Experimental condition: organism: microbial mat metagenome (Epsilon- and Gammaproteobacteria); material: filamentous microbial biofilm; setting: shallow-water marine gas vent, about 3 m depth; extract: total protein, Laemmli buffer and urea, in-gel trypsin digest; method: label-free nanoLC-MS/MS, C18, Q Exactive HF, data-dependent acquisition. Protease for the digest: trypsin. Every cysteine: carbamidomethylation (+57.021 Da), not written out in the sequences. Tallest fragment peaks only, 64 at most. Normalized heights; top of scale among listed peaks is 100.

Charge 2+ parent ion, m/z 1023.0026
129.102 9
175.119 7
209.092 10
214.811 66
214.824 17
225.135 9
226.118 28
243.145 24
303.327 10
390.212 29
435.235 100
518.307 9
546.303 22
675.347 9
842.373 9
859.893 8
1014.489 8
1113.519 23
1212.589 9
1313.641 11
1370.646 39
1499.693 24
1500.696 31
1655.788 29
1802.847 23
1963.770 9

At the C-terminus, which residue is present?
Arginine, i.e. R.

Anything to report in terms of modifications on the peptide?
No, there is none to report.

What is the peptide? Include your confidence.
NKFGVEGTVATVEYDPYR - 99%

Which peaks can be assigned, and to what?
175.119 [y1 +R], 435.235 [y3 +PY], 842.373 [y6 +EYD], 1113.519 [y9 +ATV], 1212.589 [y10 +V], 1313.641 [y11 +T], 1370.646 [y12 +G], 1499.693 [y13 +E], 1655.788 [y15 +GV], 1802.847 [y16 +F], 243.145 [b2 +NK], 390.212 [b3 +F], 546.303 [b5 +GV], 675.347 [b6 +E], 225.135 [b2-H2O], 226.118 [b2-NH3], 518.307 [a5], 1014.489 [precursor-NH3²⁺], 1500.696 [y13 13C]

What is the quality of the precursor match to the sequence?
m/z calculated: 1023.0024. Resulting error: +0.2 ppm.